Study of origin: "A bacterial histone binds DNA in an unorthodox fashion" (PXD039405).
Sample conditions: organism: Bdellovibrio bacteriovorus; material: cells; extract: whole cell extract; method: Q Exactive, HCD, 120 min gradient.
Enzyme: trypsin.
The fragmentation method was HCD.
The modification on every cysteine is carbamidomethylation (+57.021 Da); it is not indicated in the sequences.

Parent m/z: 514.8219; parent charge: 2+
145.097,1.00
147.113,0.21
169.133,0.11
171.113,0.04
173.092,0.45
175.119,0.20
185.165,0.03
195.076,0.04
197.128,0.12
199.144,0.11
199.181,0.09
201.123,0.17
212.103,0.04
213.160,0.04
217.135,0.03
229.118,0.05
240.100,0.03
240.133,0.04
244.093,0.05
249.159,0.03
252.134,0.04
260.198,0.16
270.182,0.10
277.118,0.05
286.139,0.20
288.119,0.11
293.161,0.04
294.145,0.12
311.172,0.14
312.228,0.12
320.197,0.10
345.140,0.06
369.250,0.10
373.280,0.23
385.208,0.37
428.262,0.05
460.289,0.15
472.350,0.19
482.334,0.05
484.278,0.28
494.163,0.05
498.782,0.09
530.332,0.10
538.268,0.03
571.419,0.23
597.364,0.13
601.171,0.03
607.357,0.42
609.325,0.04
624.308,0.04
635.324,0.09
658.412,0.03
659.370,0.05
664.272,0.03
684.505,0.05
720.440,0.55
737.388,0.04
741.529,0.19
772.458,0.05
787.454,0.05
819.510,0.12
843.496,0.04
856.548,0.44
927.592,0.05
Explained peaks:
145.10  a2
173.09  b2
856.55  y8
385.21  int. N[+0.9840]GIV
373.28  y3
571.42  y5
147.11  y1
286.14  int. N[+0.9840]GI
472.35  y4
741.53  y7
260.20  y2
312.23  int. IVV
288.12  b3
270.18  int. GIV
369.25  int. GIVV
345.14  b4
684.51  y6
244.09  int. AN[+0.9840]G
927.59  y9
Rank 1: TAN[+0.9840]GIVVLIK, confident
Chemical formula: C47H85N11O14; Mass error: +1.5 ppm; Bond coverage: 9 of 9; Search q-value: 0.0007; Precursor neutral mass: 1027.629 Da